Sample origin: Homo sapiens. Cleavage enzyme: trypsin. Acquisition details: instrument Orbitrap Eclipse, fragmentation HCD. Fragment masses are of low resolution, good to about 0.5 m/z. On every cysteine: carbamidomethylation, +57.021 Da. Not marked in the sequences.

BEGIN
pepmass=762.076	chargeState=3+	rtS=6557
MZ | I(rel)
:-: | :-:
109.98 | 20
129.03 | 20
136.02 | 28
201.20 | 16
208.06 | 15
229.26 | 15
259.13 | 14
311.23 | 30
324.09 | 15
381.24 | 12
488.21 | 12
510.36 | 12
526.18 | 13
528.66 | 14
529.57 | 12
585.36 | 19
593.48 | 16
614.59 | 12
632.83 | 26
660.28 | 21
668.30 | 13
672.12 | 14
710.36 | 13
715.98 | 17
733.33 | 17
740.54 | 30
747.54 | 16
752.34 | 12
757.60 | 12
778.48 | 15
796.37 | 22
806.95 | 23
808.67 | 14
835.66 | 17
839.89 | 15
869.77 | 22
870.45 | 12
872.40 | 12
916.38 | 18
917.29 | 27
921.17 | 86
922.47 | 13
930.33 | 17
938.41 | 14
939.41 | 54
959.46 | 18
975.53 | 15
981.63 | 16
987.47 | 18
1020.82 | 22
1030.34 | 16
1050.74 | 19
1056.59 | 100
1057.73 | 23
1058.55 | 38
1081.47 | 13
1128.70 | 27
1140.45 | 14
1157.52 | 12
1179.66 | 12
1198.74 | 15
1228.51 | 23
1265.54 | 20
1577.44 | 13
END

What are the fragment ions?
136.02 (Imm-Y), 201.20 (y3²⁺), 259.13 (b2), 528.66 (y10²⁺), 585.36 (y5), 778.48 (y8-H2O), 796.37 (y8), 916.38 (b7), 959.46 (y9), 987.47 (a8), 1056.59 (y10), 1057.73 (y10 iso1), 1058.55 (a9), 1140.45 (b10-NH3), 1157.52 (b10), 1198.74 (y12), 1228.51 (b11)

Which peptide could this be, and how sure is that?
EELRDCLVAAAPYGGPIALLR, probability 0.99

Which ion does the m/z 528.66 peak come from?
The ion y10²⁺ gives the peak at m/z 528.66; it corresponds to the last 10 residues (PYGGPIALLR), charge 2+.

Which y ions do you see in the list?
y3, y5, y8, y9, y10 and y12.